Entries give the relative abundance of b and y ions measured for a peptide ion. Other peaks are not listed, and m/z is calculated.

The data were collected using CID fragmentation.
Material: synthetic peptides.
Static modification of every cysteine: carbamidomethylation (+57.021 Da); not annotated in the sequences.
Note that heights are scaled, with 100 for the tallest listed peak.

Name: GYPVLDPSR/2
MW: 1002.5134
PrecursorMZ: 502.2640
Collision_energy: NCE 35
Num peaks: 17
175.119 1 y1
221.092 1 b2
262.151 1 y2
294.161 1 y5^2
318.145 1 b3
359.204 2 y3
392.222 100 y7^2
417.213 2 b4
473.753 1 y8^2
474.231 6 y4
530.297 5 b5
587.315 4 y5
645.324 2 b6
686.383 2 y6
742.377 1 b7
783.436 5 y7
829.409 2 b8

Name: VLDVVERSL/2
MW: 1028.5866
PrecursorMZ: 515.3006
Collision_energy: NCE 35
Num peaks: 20
213.160 27 b2
219.134 10 y2
302.177 1 y5^2
328.187 34 b3
351.711 1 y6^2
375.235 16 y3
406.237 5 b7^2
409.224 4 y7^2
427.255 39 b4
449.753 22 b8^2
465.766 3 y8^2
504.278 49 y4
526.324 19 b5
603.346 82 y5
655.366 8 b6
702.414 23 y6
811.467 19 b7
817.441 100 y7
898.499 11 b8
930.525 3 y8

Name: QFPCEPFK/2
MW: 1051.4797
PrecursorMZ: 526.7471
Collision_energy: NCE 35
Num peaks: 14
276.134 9 b2
294.181 1 y2
373.187 1 b3
389.184 100 y6^2
391.234 15 y3
462.718 1 y7^2
520.277 3 y4
533.218 1 b4
662.260 1 b5
680.307 4 y5
759.313 1 b6
777.360 34 y6
906.381 1 b7
924.428 4 y7

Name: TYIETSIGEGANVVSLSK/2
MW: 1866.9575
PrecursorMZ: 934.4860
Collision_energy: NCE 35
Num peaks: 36
265.118 1 b2
347.229 3 y3
378.202 1 b3
434.261 24 y4
502.275 1 y10^2
507.245 4 b4
533.329 15 y5
587.327 1 y12^2
608.293 4 b5
632.398 7 y6
681.367 1 y14^2
695.325 5 b6
745.888 3 y15^2
746.441 20 y7
802.430 8 y16^2
808.409 10 b7
817.478 11 y8
865.430 5 b8
874.499 40 y9
883.962 1 y17^2
994.473 10 b9
1003.542 19 y10
1051.494 6 b10
1060.563 100 y11
1122.531 7 b11
1173.647 20 y12
1236.574 5 b12
1260.679 17 y13
1335.643 17 b13
1361.727 15 y14
1434.711 25 b14
1490.770 6 y15
1521.743 4 b15
1603.854 1 y16
1634.827 7 b16
1721.859 5 b17

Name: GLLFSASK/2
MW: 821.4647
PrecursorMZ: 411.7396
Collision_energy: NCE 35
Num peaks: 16
147.113 1 y1
171.113 34 b2
234.145 3 y2
270.145 1 y5^2
284.197 31 b3
305.182 3 y3
326.687 37 y6^2
383.229 2 y7^2
392.214 17 y4
431.265 6 b4
518.297 2 b5
539.282 72 y5
589.334 2 b6
652.366 100 y6
676.366 2 b7
765.451 1 y7

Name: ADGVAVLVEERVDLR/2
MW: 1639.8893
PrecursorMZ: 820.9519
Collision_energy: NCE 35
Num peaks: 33
244.093 1 b3
288.203 44 y2
343.161 1 b4
403.230 1 y3
414.198 1 b5
502.298 1 y4
508.280 1 y8^2
513.267 1 b6
564.822 1 y9^2
570.306 1 b11^2
614.356 1 y10^2
619.841 1 b12^2
626.351 1 b7
649.875 1 y11^2
658.399 5 y5
677.354 1 b13^2
699.409 1 y12^2
725.419 2 b8
727.920 52 y13^2
733.896 1 b14^2
785.433 1 y14^2
787.442 6 y6
854.462 1 b9
916.485 1 y7
983.504 1 b10
1015.553 1 y8
1128.637 1 y9
1139.605 2 b11
1227.706 1 y10
1238.674 2 b12
1298.743 1 y11
1353.701 100 b13
1466.785 3 b14

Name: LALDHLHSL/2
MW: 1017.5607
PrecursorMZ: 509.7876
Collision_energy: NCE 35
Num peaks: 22
185.128 22 b2
219.134 18 y2
235.142 1 y4^2
298.213 6 b3
303.672 2 y5^2
332.195 1 b6^2
356.193 13 y3
361.185 4 y6^2
400.724 22 b7^2
413.239 10 b4
417.727 87 y7^2
444.240 100 b8^2
453.246 80 y8^2
469.277 13 y4
550.298 10 b5
606.336 22 y5
663.382 11 b6
721.363 25 y6
800.441 33 b7
834.447 36 y7
887.473 6 b8
905.484 10 y8

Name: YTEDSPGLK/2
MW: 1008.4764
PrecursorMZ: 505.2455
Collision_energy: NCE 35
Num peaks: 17
147.113 1 y1
251.155 1 y5^2
260.197 1 y2
265.118 33 b2
317.218 3 y3
373.190 1 y7^2
394.161 2 b3
414.271 13 y4
423.714 5 y8^2
501.303 1 y5
596.220 4 b5
616.330 24 y6
693.273 1 b6
745.373 100 y7
750.294 1 b7
846.420 15 y8
863.378 4 b8

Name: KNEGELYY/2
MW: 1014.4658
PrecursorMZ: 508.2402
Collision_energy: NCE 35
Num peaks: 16
182.081 36 y1
215.108 6 b4^2
243.145 1 b2
336.172 1 b6^2
345.145 24 y2
372.188 2 b3
417.703 14 b7^2
429.209 1 b4
458.229 12 y3
558.252 16 b5
587.271 1 y4
644.293 2 y5
671.336 42 b6
773.335 2 y6
834.399 100 b7
887.378 1 y7